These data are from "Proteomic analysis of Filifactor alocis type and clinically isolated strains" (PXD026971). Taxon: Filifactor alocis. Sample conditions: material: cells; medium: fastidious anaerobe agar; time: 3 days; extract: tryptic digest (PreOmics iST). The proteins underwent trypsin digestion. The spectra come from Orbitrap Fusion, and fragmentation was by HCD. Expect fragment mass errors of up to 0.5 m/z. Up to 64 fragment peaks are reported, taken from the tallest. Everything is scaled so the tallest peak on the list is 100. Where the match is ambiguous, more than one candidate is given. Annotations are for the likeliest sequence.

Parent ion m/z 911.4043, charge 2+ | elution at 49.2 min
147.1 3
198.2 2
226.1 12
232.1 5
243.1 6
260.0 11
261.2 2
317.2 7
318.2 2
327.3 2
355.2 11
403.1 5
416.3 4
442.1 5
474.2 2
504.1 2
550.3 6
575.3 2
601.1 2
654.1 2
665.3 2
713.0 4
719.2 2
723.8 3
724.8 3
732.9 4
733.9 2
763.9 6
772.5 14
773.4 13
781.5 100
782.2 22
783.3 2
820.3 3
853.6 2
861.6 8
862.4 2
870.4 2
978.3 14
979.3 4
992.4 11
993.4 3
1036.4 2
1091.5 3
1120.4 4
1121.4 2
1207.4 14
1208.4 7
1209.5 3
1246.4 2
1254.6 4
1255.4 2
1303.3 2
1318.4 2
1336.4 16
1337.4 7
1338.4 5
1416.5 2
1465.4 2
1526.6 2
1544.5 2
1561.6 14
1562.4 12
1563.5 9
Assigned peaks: 147.1 [y1], 575.3 [y5], 719.2 [y7], 820.3 [y8], 978.3 [y10], 1091.5 [y11], 1254.6 [y12], 1561.6 [b14], 781.5 [b14++], 243.1 [y2-H2O], 403.1 [b3-H2O], 550.3 [b4-H2O], 1544.5 [b14-NH3], 979.3 [y10 isotope], 1562.4 [b14 isotope]
First choice: EQYM[Oxidation]YLGTTSGANENK
Estimated confidence: 0.90
Alternatives: -
PTMs: oxidation on M4
Elemental formula: C76H116N20O30S
Matched intensity: 41%
From protein: Flavin reductase-like protein (HMPREF0389_01506, D6GTR7)
Location: 88-103
Organism: Filifactor alocis
Residues the ladder does not order: E1-M4, G7-T8, S10-G11, A12-E14